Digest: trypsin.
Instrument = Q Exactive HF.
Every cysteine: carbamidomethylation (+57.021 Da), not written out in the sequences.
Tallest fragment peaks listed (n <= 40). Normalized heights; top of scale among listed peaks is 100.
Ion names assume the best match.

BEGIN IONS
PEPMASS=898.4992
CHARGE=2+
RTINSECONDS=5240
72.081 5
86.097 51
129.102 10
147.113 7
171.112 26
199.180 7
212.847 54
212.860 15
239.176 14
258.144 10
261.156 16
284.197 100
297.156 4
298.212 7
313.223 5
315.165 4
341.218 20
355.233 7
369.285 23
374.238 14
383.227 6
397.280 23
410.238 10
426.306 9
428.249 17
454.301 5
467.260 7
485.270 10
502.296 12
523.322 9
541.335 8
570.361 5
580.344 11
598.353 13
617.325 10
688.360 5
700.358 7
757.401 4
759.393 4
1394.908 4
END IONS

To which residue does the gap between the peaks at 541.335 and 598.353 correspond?
The residue mass of glycine (G) is 57.021, which matches the gap of 57.018.

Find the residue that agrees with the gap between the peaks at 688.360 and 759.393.
The spacing of 71.033 matches alanine (A), whose residue mass is 71.037.

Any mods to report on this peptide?
No modification to report.

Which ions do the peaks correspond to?
y1 +K at 147.113 | y2 +N at 261.156 | y3 +L at 374.238 | y4 +Q at 502.296 | y5 +D at 617.325 | y6 +A at 688.360 | y7 +A at 759.393 | y15++ at 700.358 | b2 +VA at 171.112 | b3 +I at 284.197 | b4 +I at 397.280 | b5 +G at 454.301 | b6 +S at 541.335 | b7 +G at 598.353 | y1-H2O at 129.102 | y4-NH3 at 485.270 | b6-H2O at 523.322 | b7-H2O at 580.344 | a4 at 369.285 | a5 at 426.306 | a7 at 570.361 | internal IGS at 258.144 | internal AII at 298.212 | internal IGSG at 315.165 | internal AIIG at 355.233 | immonium V at 72.081 | immonium L/I at 86.097

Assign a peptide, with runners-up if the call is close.
VAIIGSGPAGLTAADQLNK
Posterior probability: 0.99
Runners-up: none